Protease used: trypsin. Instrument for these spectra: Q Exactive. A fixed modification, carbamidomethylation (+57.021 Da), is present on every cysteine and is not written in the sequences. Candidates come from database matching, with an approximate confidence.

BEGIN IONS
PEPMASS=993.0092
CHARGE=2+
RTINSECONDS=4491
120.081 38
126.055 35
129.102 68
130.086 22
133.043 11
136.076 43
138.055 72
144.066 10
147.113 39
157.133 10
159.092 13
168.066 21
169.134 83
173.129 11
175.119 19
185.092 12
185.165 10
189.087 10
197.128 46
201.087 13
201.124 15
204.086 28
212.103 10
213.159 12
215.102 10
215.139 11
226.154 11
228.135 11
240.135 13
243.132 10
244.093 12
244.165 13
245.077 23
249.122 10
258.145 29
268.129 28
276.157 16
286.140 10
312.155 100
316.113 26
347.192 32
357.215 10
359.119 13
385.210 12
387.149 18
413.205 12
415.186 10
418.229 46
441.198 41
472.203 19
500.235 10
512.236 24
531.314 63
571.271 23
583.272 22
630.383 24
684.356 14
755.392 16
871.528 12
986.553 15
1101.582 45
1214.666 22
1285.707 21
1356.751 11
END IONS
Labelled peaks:
y1 +K	147.11
y2 +E	276.16
y3 +A	347.19
y4 +A	418.23
y5 +L	531.31
y6 +V	630.38
y8 +QL	871.53
y9 +D	986.55
y10 +N[Deamidated]	1101.58
y11 +L	1214.67
y12 +A	1285.71
y13 +A	1356.75
b2 +TS	189.09
b3 +P	286.14
b4 +V	385.21
b5 +D	500.24
y1-H2O	129.10
y1-NH3	130.09
b3-H2O	268.13
a3	258.15
a4	357.22
PVD internal	312.16
DEA internal	316.11
N[Deamidated]DQ internal	359.12
DEAA internal	387.15
VDEA internal	415.19
PVDE internal	441.20
LN[Deamidated]DQ internal	472.20
PVDEA internal	512.24
PVDEAA internal	583.27
Proposed peptide: TSPVDEAALN[Deamidated]DQLVLAAEK
Probability correct: 99%
Theoretical neutral mass: 1984.0001 Da
Precursor error: +1.9 ppm
Matched intensity: 54%
Cleavages seen: 16 of 18
Order not fixed by the main ion series: T1-S2, Q12-L13